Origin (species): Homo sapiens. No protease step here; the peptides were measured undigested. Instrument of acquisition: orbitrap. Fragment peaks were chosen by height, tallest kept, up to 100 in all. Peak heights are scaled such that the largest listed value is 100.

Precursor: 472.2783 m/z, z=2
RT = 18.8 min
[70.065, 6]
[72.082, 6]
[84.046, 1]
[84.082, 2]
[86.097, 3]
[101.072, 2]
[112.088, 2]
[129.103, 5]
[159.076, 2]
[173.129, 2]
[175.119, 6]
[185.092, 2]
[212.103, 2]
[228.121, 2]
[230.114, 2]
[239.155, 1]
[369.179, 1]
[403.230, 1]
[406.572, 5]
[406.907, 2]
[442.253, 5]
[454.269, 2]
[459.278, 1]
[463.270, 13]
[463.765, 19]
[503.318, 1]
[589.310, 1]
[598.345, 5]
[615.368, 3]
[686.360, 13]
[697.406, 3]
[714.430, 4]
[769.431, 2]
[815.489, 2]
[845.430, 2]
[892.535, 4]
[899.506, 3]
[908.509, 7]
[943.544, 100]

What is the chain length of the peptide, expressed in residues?
The peptide is 9 residues long.

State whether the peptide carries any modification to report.
Negative.

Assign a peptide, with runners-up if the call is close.
QTVGVGRAR
Confidence: very strong
Other contenders: n/a

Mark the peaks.
m/z 175.119: y_1
m/z 459.278: y_4
m/z 615.368: y_6
m/z 714.430: y_7
m/z 815.489: y_8
m/z 230.114: b_2
m/z 769.431: b_8
m/z 442.253: y_4-NH3
m/z 598.345: y_6-NH3
m/z 697.406: y_7-NH3
m/z 212.103: b_2-H2O
m/z 369.179: b_4-NH3
m/z 101.072: a_1
m/z 463.270: prec-H2O^2
m/z 463.765: prec-NH3^2
m/z 943.544: prec
m/z 72.082: Imm-V
m/z 84.046: Imm-Q-NH3
m/z 112.088: Imm-R-NH3

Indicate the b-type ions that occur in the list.
b2 and b8.

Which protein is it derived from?
Sorting nexin-12 (SNX12, Q9UMY4), residues 38 to 46.

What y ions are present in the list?
y1, y4, y6, y7 and y8.

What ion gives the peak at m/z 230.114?
The peak at m/z 230.114 belongs to b_2, i.e. the first 2 residues (QT), charge 1+.